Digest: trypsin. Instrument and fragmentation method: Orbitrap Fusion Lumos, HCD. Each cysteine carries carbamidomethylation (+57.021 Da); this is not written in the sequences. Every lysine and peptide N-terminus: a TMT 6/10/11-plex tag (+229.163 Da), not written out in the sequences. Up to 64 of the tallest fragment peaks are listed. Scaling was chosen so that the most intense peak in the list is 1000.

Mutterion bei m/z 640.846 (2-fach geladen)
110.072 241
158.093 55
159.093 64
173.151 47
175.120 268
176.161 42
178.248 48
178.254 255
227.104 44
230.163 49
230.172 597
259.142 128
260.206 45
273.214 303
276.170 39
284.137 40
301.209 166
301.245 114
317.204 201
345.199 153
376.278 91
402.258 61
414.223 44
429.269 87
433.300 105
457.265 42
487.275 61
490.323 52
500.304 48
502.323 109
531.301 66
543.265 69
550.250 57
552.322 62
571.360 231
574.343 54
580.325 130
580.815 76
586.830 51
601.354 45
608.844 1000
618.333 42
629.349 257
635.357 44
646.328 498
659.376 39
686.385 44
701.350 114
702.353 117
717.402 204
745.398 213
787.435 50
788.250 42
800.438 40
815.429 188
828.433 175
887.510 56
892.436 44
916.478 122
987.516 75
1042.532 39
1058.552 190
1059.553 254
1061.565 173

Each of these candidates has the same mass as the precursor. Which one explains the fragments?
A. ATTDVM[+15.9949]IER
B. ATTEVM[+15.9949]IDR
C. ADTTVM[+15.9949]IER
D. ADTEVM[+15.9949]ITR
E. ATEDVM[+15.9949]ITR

Candidate E. The counts of b and y ions that match are 5 for A, 3 for B, 4 for C, 7 for D and 9 for E.

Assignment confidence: 99%
Ions assigned:
ion	m/z
y1	175.120
y2	276.170
y5	635.357
b1	301.209
b2	402.258
b3	531.301
b4	646.328
b5	745.398
b6	892.436
y1-NH3	158.093
y2-NH3	259.142
y5-CH4SO	571.360
y5-NH3	618.333
y6-CH4SO	686.385
y7-CH4SO	815.429
y8-CH4SO	916.478
b6-CH4SO	828.433
b7-H2O	987.516
a1	273.214
a5	717.402
precursor-CH4SO 2+	608.844
intact tag	230.172